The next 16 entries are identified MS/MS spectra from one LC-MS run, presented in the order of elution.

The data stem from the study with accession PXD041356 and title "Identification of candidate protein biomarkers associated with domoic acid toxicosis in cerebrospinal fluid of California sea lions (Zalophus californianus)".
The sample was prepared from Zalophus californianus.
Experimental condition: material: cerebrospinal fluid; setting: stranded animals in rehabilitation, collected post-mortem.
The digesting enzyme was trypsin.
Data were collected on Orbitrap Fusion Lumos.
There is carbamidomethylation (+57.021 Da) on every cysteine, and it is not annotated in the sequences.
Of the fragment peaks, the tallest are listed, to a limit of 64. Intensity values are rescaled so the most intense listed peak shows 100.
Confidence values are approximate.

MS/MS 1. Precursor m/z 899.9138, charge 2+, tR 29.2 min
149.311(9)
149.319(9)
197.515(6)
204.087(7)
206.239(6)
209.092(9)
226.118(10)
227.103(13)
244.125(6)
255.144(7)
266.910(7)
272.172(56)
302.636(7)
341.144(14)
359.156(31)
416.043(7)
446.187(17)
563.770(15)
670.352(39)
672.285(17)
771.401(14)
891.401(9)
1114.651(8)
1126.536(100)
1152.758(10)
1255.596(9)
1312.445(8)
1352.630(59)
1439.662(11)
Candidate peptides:
#1 DKDSPEPEETPATEPR as its M+1 isotope	0.99
Identified fragments: 226.118 b2-H2O+, 227.103 b2-NH3+, 244.125 b2+, 255.144 y2-NH3+, 272.172 y2+, 341.144 b3-H2O+, 359.156 b3+, 446.187 b4+, 563.770 y10++, 670.352 y6+, 672.285 b6+, 771.401 y7+, 1126.536 y10+, 1255.596 y11+, 1352.630 y12+, 1439.662 y13+

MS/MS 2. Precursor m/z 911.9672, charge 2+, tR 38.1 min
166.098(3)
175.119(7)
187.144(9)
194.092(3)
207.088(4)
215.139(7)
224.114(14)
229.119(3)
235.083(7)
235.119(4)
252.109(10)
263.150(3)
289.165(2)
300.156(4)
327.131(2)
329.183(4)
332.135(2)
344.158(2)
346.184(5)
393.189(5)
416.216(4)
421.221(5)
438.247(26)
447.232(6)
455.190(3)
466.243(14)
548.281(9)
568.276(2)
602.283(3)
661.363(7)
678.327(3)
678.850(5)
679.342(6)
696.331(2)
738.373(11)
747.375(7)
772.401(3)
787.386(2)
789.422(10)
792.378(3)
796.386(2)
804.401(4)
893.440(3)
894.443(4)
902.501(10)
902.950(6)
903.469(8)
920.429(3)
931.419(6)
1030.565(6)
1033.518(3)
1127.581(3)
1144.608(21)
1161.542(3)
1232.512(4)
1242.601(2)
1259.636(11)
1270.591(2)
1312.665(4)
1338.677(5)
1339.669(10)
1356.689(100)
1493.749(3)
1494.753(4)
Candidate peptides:
#1 TLNHPDNQLQLTTGNR as its M+1 isotope	0.99
Identified fragments: 175.119 y1+, 187.144 a2+, 215.139 b2+, 224.114 int NH-CO, 235.119 int HP, 252.109 int NH, 289.165 y2+, 327.131 int PDN, 329.183 b3+, 346.184 y3+, 438.247 a4+, 447.232 y4+, 455.190 int PDNQ, 466.243 b4+, 548.281 y5+, 568.276 int PDNQL, 661.363 y6+, 678.327 b6+, 678.850 y12++, 679.342 b12-H2O++, 696.331 int PDNQLQ, 738.373 y13-H2O++, 747.375 y13++, 772.401 y7-NH3+, 789.422 y7+, 804.401 y14++, 902.501 y8+, 902.950 parent-NH3++, 920.429 b8+, 1030.565 y9+, 1033.518 b9+, 1127.581 y10-NH3+, 1144.608 y10+, 1242.601 y11-NH3+, 1259.636 y11+, 1338.677 y12-H2O+, 1339.669 y12-NH3+, 1356.689 y12+, 1493.749 y13+, 1494.753 y13+ 13C

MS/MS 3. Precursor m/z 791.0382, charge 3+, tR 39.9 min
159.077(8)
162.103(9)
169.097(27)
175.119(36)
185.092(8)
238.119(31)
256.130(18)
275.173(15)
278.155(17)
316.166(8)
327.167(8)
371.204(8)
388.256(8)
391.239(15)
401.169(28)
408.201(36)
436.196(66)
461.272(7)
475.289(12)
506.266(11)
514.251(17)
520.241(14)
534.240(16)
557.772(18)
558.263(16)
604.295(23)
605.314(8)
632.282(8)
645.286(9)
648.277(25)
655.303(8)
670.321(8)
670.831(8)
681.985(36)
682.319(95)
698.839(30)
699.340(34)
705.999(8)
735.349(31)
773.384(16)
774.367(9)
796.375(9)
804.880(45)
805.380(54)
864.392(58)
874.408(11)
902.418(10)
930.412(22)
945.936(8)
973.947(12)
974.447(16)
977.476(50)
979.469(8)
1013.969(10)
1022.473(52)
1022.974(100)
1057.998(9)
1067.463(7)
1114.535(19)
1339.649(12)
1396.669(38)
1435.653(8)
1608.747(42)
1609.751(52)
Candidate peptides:
#1 ASPAPGSGHPDGPGAHLEMNSLDR as its M+1 isotope	0.99
Identified fragments: 159.077 b2+, 175.119 y1+, 238.119 b3-H2O+, 256.130 b3+, 327.167 b4+, 436.196 int PGSGH, 557.772 y9++, 670.321 y12++, 698.839 y13++, 699.340 y13++ 13C, 735.349 y6+, 804.880 y15++, 805.380 y15++ 13C, 864.392 y7+, 973.947 y19++, 974.447 y19++ 13C, 977.476 y8+, 1013.969 y20-NH3++, 1022.473 y20++, 1022.974 y20++ 13C, 1057.998 y21++, 1114.535 y9+, 1339.649 y12+, 1396.669 y13+, 1608.747 y15+, 1609.751 y15+ 13C

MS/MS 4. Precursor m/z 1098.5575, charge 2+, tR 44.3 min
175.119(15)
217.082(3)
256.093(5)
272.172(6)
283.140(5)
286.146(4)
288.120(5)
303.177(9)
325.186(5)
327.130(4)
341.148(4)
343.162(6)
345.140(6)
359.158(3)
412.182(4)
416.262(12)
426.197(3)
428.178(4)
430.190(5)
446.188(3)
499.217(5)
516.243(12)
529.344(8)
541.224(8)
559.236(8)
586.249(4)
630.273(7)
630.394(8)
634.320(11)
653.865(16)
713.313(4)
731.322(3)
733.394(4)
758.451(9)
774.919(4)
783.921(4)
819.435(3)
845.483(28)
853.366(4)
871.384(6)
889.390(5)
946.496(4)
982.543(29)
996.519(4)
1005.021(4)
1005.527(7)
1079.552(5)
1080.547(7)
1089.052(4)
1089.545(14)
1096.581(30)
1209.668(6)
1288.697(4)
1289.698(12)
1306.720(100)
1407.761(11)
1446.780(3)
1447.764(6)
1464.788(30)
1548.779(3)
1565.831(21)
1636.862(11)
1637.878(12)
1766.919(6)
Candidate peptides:
#1 ADVGSEATGTPINHSQTLLQR as its M+1 isotope	0.99
Identified fragments: 175.119 y1+, 217.082 int SE, 288.120 int SEA, 303.177 y2+, 325.186 int PIN, 343.162 b4+, 345.140 int GSEA, 359.158 int DVGS, 412.182 b5-H2O+, 416.262 y3+, 430.190 b5+, 529.344 y4+, 541.224 b6-H2O+, 559.236 b6+, 630.273 b7+, 630.394 y5+, 653.865 y11++, 713.313 b8-H2O+, 731.322 b8+, 758.451 y6+, 845.483 y7+, 871.384 b10-H2O+, 889.390 b10+, 982.543 y8+, 996.519 y19-NH3++, 1005.021 y19++, 1005.527 y19++ 13C, 1079.552 y9-NH3+, 1080.547 y9-NH3+ 13C, 1089.052 parent-H2O++, 1089.545 parent-NH3++, 1096.581 y9+, 1209.668 y10+, 1288.697 y11-H2O+, 1289.698 y11-NH3+, 1306.720 y11+, 1407.761 y12+, 1446.780 y13-H2O+, 1447.764 y13-NH3+, 1464.788 y13+, 1565.831 y14+, 1636.862 y15+, 1637.878 y15+ 13C

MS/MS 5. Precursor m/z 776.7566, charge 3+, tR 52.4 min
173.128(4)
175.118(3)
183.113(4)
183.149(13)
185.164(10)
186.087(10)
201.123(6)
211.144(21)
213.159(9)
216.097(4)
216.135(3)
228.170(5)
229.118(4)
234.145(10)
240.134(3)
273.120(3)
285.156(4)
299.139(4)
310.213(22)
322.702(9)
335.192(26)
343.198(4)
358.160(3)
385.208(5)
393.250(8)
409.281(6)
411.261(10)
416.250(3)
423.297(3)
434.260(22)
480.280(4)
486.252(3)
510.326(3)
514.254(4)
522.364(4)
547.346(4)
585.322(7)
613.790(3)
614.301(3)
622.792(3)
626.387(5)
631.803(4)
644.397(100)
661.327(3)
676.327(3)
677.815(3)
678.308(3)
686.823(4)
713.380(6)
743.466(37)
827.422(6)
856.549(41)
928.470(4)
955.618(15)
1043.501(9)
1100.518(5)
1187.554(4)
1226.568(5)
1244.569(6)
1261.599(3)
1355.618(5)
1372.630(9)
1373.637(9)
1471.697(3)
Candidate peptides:
#1 VKDLEQNTDGSGQVIVPIVTSK as its M+1 isotope	0.99
Identified fragments: 173.128 int VT-CO, 183.113 int VT-H2O, 185.164 int VI-CO, 186.087 int GQ, 201.123 int VT, 211.144 b2-NH3+, 213.159 int VI, 216.097 int NT, 216.135 y2-H2O+, 228.170 b2+, 229.118 int DL, 234.145 y2+, 273.120 int SGQ, 285.156 int GQV, 310.213 int IVP, 322.702 y6++, 335.192 y3+, 343.198 b3+, 358.160 int DLE, 409.281 int VIVP, 411.261 int PIVT, 416.250 y4-H2O+, 423.297 int IVPI, 434.260 y4+, 486.252 int KDLE, 547.346 y5+, 585.322 b5+, 613.790 b12-H2O++, 622.792 b12++, 626.387 y6-H2O+, 644.397 y6+, 677.815 b13-H2O++, 678.308 b13-NH3++, 686.823 b13++, 713.380 b6+, 743.466 y7+, 827.422 b7+, 856.549 y8+, 928.470 b8+, 955.618 y9+, 1043.501 b9+, 1100.518 b10+, 1187.554 b11+, 1226.568 b12-H2O+, 1244.569 b12+, 1355.618 b13-NH3+, 1372.630 b13+, 1373.637 b13+ 13C, 1471.697 b14+

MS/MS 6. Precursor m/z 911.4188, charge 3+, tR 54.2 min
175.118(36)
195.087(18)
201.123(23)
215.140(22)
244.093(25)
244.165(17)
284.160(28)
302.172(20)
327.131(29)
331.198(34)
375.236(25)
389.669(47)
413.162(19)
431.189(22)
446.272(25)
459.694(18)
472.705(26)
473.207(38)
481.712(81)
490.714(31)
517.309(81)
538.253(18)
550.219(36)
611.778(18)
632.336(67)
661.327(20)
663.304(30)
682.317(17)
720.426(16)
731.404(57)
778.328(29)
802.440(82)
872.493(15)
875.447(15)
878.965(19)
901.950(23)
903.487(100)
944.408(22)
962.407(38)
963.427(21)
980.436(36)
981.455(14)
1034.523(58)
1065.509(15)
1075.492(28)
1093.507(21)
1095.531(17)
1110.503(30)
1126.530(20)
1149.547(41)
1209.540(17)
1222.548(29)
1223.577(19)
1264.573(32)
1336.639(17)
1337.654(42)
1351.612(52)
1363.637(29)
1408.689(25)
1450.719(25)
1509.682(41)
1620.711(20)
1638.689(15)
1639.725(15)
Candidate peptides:
#1 HGMSHIDTTIEGTSDDMTAVDAASLR as its M+1 isotope	0.99
Identified fragments: 175.118 y1+, 195.087 b2+, 201.123 int SL, 215.140 int TI, 375.236 y3+, 389.669 b7++, 413.162 b4+, 431.189 b8-H2O++, 446.272 y4+, 481.712 b9-H2O++, 490.714 b9++, 517.309 y5+, 538.253 b10-H2O++, 550.219 b5+, 611.778 b11++, 632.336 y6+, 663.304 b6+, 731.404 y7+, 778.328 b7+, 802.440 y8+, 903.487 y9+, 962.407 b9-H2O+, 1034.523 y10+, 1065.509 a10+, 1075.492 b10-H2O+, 1093.507 b10+, 1149.547 y11+, 1222.548 b11+, 1264.573 y12+, 1351.612 y13+, 1509.682 y15+, 1620.711 y16-H2O+

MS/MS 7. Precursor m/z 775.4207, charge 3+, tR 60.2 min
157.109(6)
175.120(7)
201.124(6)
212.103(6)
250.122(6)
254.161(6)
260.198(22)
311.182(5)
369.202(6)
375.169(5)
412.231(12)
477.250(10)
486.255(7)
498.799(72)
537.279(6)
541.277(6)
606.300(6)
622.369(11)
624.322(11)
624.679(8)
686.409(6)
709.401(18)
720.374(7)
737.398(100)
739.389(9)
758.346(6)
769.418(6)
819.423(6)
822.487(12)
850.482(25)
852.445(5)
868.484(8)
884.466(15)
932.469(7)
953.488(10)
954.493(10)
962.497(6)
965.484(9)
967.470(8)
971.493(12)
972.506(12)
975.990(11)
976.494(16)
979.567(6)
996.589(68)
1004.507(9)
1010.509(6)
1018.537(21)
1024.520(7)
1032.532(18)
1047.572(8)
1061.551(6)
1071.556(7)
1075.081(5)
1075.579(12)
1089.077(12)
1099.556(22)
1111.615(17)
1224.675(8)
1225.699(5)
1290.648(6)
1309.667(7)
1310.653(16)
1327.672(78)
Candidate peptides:
#1 RPSAPIDFSQIDPGRPESILK as its M+1 isotope	0.99
Identified fragments: 201.124 int SI, 254.161 b2+, 260.198 y2+, 311.182 int PGR, 369.202 b7++, 412.231 b4+, 477.250 b9-H2O++, 486.255 b9++, 498.799 y9++, 537.279 int PGRPE, 541.277 b10-H2O++, 622.369 b6+, 686.409 y6+, 709.401 a7+, 720.374 b7-NH3+, 737.398 b7+, 769.418 parent-NH3+++, 819.423 b15++, 884.466 b8+, 932.469 b17++, 953.488 b9-H2O+, 954.493 b9-H2O+ 13C, 967.470 b18-NH3++, 971.493 b9+, 975.990 b18++, 976.494 b18++ 13C, 979.567 y9-NH3+, 996.589 y9+, 1032.532 b19++, 1071.556 a10+, 1075.081 y20-H2O++, 1075.579 y20-H2O++ 13C, 1089.077 b20++, 1099.556 b10+, 1111.615 y10+, 1309.667 b12-H2O+, 1310.653 b12-NH3+, 1327.672 b12+

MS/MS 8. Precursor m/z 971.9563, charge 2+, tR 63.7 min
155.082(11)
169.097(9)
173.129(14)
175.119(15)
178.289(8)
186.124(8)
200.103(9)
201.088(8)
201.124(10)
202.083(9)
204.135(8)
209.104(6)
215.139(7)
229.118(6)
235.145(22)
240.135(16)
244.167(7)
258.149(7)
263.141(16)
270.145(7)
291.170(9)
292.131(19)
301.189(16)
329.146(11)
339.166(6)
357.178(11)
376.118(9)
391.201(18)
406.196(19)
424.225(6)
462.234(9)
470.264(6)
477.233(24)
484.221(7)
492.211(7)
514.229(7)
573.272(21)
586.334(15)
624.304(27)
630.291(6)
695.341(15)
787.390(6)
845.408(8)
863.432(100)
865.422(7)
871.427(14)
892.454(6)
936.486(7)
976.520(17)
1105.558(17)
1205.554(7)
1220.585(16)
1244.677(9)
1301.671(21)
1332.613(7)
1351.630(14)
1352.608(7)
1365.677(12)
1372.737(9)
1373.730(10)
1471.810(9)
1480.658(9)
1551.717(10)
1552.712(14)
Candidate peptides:
#1 VYQAEMDELPAAFADGSK as its M+1 isotope	0.99
Identified fragments: 169.097 int PA, 200.103 int QA, 201.088 int AE, 235.145 a2+, 240.135 int PAA, 263.141 b2+, 291.170 y3+, 292.131 int YQ, 329.146 int QAE, 376.118 int EMD, 391.201 b3+, 406.196 y4+, 462.234 b4+, 477.233 y5+, 492.211 int YQAE, 573.272 b5-H2O+, 624.304 y6+, 695.341 y7+, 863.432 y9+, 976.520 y10+, 1105.558 y11+, 1220.585 y12+, 1351.630 y13+, 1480.658 y14+, 1551.717 y15+, 1552.712 y15+ 13C

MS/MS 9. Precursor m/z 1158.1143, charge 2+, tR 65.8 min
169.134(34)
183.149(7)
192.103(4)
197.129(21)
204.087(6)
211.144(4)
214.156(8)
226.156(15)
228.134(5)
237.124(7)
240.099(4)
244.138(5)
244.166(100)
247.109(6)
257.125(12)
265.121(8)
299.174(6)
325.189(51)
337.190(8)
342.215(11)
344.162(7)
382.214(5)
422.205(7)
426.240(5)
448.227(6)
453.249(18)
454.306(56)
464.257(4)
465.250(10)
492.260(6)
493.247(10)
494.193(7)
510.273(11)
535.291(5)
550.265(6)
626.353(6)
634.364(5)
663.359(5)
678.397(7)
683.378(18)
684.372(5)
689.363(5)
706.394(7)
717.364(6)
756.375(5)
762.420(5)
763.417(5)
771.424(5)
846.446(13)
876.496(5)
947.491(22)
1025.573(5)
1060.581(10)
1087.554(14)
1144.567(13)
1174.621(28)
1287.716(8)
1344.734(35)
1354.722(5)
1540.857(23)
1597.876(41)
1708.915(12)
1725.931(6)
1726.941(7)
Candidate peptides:
#1 YTPVQQGPVGINITYGGDPIPK as its M+1 isotope	0.99
Identified fragments: 169.134 int PV-CO, 197.129 int PV, 226.156 y2-H2O+, 228.134 int VQ, 237.124 a2+, 244.166 y2+, 247.109 b2-H2O+, 257.125 int QQ, 265.121 b2+, 325.189 int PVQ, 344.162 b3-H2O+, 382.214 int QGPV, 426.240 int TPVQ, 453.249 int PVQQ, 454.306 y4+, 510.273 int PVQQG, 626.353 y6+, 683.378 y7+, 717.364 b6+, 756.375 b7-H2O+, 762.420 y15-NH3++, 846.446 y8+, 947.491 y9+, 1025.573 y20++, 1060.581 y10+, 1174.621 y11+, 1287.716 y12+, 1344.734 y13+, 1540.857 y15+, 1597.876 y16+, 1708.915 y17-NH3+, 1725.931 y17+, 1726.941 y17+ 13C

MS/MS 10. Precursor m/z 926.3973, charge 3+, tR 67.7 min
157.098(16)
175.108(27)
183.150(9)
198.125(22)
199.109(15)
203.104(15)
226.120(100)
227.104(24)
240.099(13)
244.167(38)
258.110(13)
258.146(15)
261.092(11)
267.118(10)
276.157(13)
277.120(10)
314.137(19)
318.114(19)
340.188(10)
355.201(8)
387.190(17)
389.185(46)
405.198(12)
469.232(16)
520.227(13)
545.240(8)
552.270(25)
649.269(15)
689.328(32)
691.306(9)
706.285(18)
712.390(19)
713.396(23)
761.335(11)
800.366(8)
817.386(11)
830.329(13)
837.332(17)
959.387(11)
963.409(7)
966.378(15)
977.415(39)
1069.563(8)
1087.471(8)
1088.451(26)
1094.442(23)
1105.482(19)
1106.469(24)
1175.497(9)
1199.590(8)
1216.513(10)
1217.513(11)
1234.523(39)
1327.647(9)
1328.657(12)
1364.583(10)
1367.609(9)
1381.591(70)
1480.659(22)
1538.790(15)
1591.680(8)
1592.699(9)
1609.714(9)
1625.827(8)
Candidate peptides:
#1 TTPQYMEGMEQVFEQCQHFEEK as its M+1 isotope	0.95
Identified fragments: 175.108 a2+, 198.125 int PQ-CO, 199.109 int TP, 203.104 b2+, 226.120 int PQ, 240.099 int EQ-H2O, 258.110 int EQ, 258.146 y2-H2O+, 261.092 int ME, 276.157 y2+, 277.120 int FE, 318.114 int MEG, 387.190 y3-H2O+, 389.185 int PQY, 405.198 y3+, 520.227 int PQYM, 552.270 y4+, 649.269 int PQYME, 689.328 y5+, 691.306 y10++, 800.366 y6-NH3+, 817.386 y6+, 963.409 y15++, 977.415 y7+, 1087.471 y8-H2O+, 1088.451 y8-NH3+, 1105.482 y8+, 1216.513 y9-H2O+, 1217.513 y9-H2O+ 13C, 1234.523 y9+, 1381.591 y10+, 1480.659 y11+, 1591.680 y12-NH3+

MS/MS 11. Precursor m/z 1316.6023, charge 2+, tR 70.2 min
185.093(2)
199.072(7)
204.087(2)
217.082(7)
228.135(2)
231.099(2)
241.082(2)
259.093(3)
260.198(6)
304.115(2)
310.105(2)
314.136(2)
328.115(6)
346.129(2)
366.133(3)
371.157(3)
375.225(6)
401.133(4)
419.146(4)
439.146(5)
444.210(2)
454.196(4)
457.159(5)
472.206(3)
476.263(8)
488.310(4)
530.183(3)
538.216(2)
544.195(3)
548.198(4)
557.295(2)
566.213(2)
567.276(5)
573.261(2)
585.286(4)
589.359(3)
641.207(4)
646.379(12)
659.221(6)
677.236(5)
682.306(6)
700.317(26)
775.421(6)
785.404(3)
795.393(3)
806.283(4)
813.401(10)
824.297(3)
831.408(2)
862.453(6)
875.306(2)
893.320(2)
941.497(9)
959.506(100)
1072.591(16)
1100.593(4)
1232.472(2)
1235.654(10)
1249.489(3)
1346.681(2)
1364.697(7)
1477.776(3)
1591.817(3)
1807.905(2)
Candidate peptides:
#1 EESESDFSENLEYIPSEGTLDLK as its M+1 isotope	0.99
Identified fragments: 185.093 int PS, 199.072 int ES-H2O, 217.082 int ES, 228.135 int NL, 231.099 a2+, 241.082 b2-H2O+, 259.093 b2+, 260.198 y2+, 304.115 int SES, 314.136 int PSE, 328.115 b3-H2O+, 346.129 b3+, 371.157 int PSEG, 375.225 y3+, 444.210 int SENL, 457.159 b4-H2O+, 472.206 int PSEGT, 488.310 y4+, 544.195 b5-H2O+, 585.286 int PSEGTL, 589.359 y5+, 646.379 y6+, 659.221 b6-H2O+, 775.421 y7+, 806.283 b7-H2O+, 824.297 b7+, 862.453 y8+, 893.320 b8-H2O+, 941.497 y9-H2O+, 959.506 y9+, 1072.591 y10+, 1235.654 y11+, 1249.489 b11-H2O+, 1346.681 y12-H2O+, 1364.697 y12+, 1477.776 y13+, 1591.817 y14+, 1807.905 y16+

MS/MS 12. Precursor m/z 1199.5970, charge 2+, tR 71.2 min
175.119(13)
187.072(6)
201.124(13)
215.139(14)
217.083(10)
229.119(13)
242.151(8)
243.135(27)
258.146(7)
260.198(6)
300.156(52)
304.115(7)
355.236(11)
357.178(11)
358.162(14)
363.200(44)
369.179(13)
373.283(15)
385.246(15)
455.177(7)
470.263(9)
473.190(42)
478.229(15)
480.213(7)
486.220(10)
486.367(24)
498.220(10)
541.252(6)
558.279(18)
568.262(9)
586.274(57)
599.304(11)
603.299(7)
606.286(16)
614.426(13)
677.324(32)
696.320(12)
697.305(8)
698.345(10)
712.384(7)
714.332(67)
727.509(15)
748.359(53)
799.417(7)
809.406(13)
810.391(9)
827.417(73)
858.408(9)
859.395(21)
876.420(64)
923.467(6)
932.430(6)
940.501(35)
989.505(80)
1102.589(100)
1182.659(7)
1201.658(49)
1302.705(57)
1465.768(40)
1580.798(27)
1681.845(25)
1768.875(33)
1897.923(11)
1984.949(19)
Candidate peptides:
#1 LEGLSESTDYTVLLQAAQDTSR as its M+1 isotope	0.99
Identified fragments: 175.119 y1+, 187.072 int EG, 201.124 int LS, 215.139 a2+, 217.083 int SE, 242.151 int LQ, 243.135 b2+, 258.146 int GLS, 300.156 b3+, 304.115 int SES, 355.236 int LLQ, 363.200 y3+, 478.229 y4+, 606.286 y5+, 677.324 y6+, 698.345 b7-H2O+, 748.359 y7+, 858.408 y8-H2O+, 859.395 y8-NH3+, 876.420 y8+, 932.430 b9+, 989.505 y9+, 1102.589 y10+, 1201.658 y11+, 1302.705 y12+, 1465.768 y13+, 1580.798 y14+, 1681.845 y15+, 1768.875 y16+, 1897.923 y17+, 1984.949 y18+

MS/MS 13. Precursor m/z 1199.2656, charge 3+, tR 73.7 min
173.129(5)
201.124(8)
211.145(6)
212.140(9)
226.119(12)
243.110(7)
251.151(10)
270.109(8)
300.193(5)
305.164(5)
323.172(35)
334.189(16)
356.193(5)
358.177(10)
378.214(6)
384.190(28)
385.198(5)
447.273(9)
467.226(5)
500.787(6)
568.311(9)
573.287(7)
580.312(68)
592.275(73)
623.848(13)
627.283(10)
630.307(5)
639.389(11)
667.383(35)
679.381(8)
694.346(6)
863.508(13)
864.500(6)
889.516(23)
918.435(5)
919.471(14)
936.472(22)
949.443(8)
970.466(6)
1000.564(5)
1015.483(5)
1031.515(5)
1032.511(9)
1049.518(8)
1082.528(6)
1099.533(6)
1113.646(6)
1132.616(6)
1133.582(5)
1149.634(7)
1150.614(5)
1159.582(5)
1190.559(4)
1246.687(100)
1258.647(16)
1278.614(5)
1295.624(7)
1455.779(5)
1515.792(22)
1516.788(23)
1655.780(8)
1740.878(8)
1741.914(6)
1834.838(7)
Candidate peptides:
#1 YSTTLQNQLYTVACNPPQPGDPPYPLVPVHLD as its M+1 isotope	0.85
#2 something unlisted	0.15
Identified fragments: 270.109 int PGD, 323.172 int PPQ, 334.189 int PVH, 356.193 int LQN, 358.177 int PPY, 384.190 y3+, 447.273 int PVHL, 580.312 y5+, 592.275 int PPQPGD, 623.848 y11++, 627.283 int PGDPPY, 667.383 int PPYPLV, 679.381 y6+, 694.346 b6+, 889.516 y8+, 918.435 b8-H2O+, 1031.515 b9-H2O+, 1032.511 b9-NH3+, 1149.634 y10+, 1246.687 y11+, 1295.624 b11-H2O+, 1515.792 y14+, 1516.788 y14+ 13C

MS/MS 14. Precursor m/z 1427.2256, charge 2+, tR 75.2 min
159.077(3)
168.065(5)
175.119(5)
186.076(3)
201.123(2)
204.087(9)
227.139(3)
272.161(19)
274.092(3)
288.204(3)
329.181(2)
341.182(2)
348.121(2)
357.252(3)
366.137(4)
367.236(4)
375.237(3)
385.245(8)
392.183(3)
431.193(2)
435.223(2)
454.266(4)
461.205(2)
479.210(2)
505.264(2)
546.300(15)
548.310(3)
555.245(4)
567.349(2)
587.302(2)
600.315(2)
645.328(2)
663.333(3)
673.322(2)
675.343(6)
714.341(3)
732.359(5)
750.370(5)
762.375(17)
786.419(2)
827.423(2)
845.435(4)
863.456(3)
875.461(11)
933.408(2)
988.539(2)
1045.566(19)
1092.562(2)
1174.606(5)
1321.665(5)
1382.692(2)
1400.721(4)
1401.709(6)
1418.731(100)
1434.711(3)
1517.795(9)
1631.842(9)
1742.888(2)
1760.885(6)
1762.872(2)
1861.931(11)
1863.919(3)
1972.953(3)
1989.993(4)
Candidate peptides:
#1 SALLYDSLQTENVPFEGLLSEGNSIR as its M+1 isotope	0.99
Identified fragments: 159.077 b2+, 175.119 y1+, 201.123 int SL, 272.161 b3+, 288.204 y2+, 329.181 int SLQ, 357.252 a4+, 367.236 b4-H2O+, 375.237 y3+, 385.245 b4+, 392.183 int LYD, 431.193 int PFEG, 505.264 int LLYD, 546.300 y5+, 548.310 b5+, 645.328 b6-H2O+, 663.333 b6+, 675.343 y6+, 732.359 b7-H2O+, 750.370 b7+, 762.375 y7+, 845.435 b8-H2O+, 863.456 b8+, 875.461 y8+, 988.539 y9+, 1045.566 y10+, 1092.562 b10+, 1174.606 y11+, 1321.665 y12+, 1400.721 y13-H2O+, 1401.709 y13-NH3+, 1418.731 y13+, 1434.711 b13+, 1517.795 y14+, 1631.842 y15+, 1742.888 y16-H2O+, 1760.885 y16+, 1861.931 y17+, 1972.953 y18-NH3+, 1989.993 y18+

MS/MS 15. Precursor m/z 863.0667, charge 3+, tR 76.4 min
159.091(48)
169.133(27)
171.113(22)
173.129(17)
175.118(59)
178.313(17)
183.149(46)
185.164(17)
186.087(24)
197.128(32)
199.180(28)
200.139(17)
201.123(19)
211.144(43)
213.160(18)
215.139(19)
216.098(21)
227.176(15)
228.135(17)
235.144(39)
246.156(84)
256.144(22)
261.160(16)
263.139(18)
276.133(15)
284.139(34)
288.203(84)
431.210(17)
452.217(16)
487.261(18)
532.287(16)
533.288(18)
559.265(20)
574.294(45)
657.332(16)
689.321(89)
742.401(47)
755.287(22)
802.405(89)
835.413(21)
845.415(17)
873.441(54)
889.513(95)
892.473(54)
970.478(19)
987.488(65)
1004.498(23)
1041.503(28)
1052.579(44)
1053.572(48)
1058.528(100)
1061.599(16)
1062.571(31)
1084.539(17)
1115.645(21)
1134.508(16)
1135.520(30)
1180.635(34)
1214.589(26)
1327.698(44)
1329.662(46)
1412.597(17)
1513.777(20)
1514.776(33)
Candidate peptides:
#1 VYDDDFFQNLDGVANALDNVDAR as its M+1 isotope	0.95
Identified fragments: 175.118 y1+, 228.135 int GVA, 235.144 a2+, 246.156 y2+, 263.139 b2+, 574.294 y5+, 689.321 y6+, 755.287 b6+, 802.405 y7+, 873.441 y8+, 987.488 y9+, 1041.503 y10-NH3+, 1058.528 y10+

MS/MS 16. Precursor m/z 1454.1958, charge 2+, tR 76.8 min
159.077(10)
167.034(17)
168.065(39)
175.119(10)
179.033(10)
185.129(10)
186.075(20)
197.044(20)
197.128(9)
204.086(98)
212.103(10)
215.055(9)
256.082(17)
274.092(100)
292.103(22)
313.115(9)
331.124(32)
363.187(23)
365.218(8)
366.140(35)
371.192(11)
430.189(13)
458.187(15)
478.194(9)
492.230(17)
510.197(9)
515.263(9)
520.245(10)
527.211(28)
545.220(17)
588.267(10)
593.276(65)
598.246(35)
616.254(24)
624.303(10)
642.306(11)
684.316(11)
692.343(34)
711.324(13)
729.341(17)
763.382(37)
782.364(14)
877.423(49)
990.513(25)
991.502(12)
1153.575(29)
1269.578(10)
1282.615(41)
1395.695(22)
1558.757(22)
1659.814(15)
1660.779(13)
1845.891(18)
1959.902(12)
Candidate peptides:
#1 SAGDVDALAFDGQTYIEYLNAVTESEK as its M+1 isotope	0.98
Identified fragments: 159.077 b2+, 185.129 int AL, 313.115 b4-H2O+, 331.124 b4+, 363.187 y3+, 371.192 int DALA, 430.189 b5+, 492.230 y4+, 527.211 b6-H2O+, 545.220 b6+, 593.276 y5+, 598.246 b7-H2O+, 616.254 b7+, 692.343 y6+, 711.324 b8-H2O+, 729.341 b8+, 763.382 y7+, 782.364 b9-H2O+, 877.423 y8+, 990.513 y9+, 1153.575 y10+, 1282.615 y11+, 1395.695 y12+, 1558.757 y13+, 1659.814 y14+, 1959.902 y17+